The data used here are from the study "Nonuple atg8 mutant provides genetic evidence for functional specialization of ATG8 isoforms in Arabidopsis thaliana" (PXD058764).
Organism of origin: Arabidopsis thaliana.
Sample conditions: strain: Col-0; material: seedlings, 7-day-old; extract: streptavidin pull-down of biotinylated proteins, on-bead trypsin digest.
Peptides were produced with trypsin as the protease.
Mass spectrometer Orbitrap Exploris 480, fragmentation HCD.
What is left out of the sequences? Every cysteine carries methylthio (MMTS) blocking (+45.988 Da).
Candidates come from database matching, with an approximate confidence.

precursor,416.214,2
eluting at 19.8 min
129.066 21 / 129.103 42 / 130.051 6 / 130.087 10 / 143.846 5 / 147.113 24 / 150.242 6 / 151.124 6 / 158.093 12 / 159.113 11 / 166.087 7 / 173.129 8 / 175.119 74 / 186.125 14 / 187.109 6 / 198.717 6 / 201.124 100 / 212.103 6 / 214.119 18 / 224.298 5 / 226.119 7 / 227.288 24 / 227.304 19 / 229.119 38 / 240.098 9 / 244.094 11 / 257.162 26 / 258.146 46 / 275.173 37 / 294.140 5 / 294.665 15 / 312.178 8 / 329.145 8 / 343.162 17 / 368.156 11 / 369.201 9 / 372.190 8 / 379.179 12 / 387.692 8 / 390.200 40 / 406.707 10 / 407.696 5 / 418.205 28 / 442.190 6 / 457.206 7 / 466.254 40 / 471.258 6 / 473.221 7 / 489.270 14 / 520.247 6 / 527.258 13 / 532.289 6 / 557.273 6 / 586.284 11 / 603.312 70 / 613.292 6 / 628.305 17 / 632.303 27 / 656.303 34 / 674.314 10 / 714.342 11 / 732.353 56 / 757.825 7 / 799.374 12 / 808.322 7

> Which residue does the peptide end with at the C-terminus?
K, lysine.

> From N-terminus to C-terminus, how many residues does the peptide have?
Number of residues: 7.

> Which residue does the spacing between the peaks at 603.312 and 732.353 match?
Difference 129.041, in line with glutamate (E) (residue mass 129.043).

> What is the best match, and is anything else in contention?
VENVDQK, probability 0.99

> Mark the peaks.
a2 (201.124), y5 (603.312), y6 (732.353), y2-NH3 (258.146), y1-H2O (129.103), y3 (390.200), b2 (229.119), y2 (275.173), y2-H2O (257.162), y1 (147.113), int NV (214.119), b3 (343.162), y4 (489.270), int NV-CO (186.125), int EN (244.094), y5-NH3 (586.284), y6-H2O (714.342), y1-NH3 (130.087), int NVD (329.145), y3-H2O (372.190), int NVDQ (457.206), y4-H2O (471.258)

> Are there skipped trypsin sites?
No.